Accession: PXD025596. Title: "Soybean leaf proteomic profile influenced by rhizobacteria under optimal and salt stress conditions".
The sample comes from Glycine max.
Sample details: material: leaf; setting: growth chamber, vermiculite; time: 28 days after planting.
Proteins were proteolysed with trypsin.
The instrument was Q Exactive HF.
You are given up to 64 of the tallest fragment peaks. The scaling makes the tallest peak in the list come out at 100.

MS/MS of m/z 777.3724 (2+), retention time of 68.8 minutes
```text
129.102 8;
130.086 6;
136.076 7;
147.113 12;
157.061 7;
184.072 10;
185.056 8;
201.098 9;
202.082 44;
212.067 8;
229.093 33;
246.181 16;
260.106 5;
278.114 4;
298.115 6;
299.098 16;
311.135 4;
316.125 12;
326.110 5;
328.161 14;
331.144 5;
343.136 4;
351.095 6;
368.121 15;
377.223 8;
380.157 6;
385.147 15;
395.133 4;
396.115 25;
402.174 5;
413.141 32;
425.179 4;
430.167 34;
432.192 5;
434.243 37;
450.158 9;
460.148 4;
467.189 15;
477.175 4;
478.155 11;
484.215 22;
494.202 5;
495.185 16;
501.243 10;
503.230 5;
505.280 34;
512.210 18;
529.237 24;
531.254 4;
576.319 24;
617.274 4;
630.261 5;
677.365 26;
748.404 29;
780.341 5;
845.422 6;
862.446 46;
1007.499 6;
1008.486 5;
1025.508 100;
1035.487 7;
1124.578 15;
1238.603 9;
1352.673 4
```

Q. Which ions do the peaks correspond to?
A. 147.11: y1 +K | 246.18: y2 +V | 377.22: y3 +M | 434.24: y4 +G | 505.28: y5 +A | 576.32: y6 +A | 677.37: y7 +T | 748.40: y8 +A | 862.45: y9 +N | 1025.51: y10 +Y | 1124.58: y11 +V | 1352.67: y13 +NN | 202.08: b2 +SN | 316.13: b3 +N | 430.17: b4 +N | 529.24: b5 +V | 129.10: y1-H2O | 130.09: y1-NH3 | 845.42: y9-NH3 | 1007.50: y10-H2O | 1008.49: y10-NH3 | 184.07: b2-H2O | 185.06: b2-NH3 | 298.12: b3-H2O | 299.10: b3-NH3 | 413.14: b4-NH3 | 512.21: b5-NH3 | 402.17: a4 | 501.24: a5 | 201.10: int(NN-CO) | 229.09: int(NN) | 260.11: int(AGM) | 278.11: int(YN) | 328.16: int(NNV) | 331.14: int(AAGM) | 343.14: int(NNN) | 136.08: imm. Y

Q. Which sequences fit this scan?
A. SNNNVYNATAAGMVK
Confidence in the match: high